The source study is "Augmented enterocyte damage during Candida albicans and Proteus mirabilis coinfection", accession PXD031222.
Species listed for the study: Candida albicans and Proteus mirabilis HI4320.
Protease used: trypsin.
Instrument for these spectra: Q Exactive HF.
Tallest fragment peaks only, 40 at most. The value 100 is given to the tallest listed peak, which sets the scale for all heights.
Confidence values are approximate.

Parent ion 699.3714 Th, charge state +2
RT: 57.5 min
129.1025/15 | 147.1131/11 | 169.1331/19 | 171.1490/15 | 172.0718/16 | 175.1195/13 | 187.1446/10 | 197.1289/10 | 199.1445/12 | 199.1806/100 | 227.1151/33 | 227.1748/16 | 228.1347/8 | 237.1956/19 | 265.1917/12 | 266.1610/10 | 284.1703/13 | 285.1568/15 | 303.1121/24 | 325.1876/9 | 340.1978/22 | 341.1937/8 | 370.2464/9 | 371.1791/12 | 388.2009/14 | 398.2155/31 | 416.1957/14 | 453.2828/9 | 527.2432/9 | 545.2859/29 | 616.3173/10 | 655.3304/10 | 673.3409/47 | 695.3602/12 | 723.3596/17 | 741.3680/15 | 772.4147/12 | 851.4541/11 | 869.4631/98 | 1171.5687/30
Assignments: 129.1025 = y1-H2O | 147.1131 = y1 | 169.1331 = internal PV-CO | 172.0718 = internal GGG | 197.1289 = internal PV | 199.1806 = a2 | 227.1748 = b2 | 228.1347 = internal IGG | 266.1610 = y2-H2O | 284.1703 = y2 | 285.1568 = internal IGGG | 303.1121 = internal GGGM | 325.1876 = internal PVGA | 341.1937 = y3 | 398.2155 = y4 | 545.2859 = y5 | 616.3173 = y6 | 673.3409 = y7 | 772.4147 = y8 | 869.4631 = y9 | 1171.5687 = y13
ID: IIGGGMPVGAFGGHK
P(correct): 0.99
Modifications: none
Elemental formula: C63H100N18O16S
Cleavages seen: 10 of 14
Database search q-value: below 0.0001
Source protein: Glutamate-1-semialdehyde 2,1-aminomutase (hemL, B4EUE1)
Protein positions: 266-280
Organism: Proteus mirabilis
Order not fixed by the main ion series: G3-M6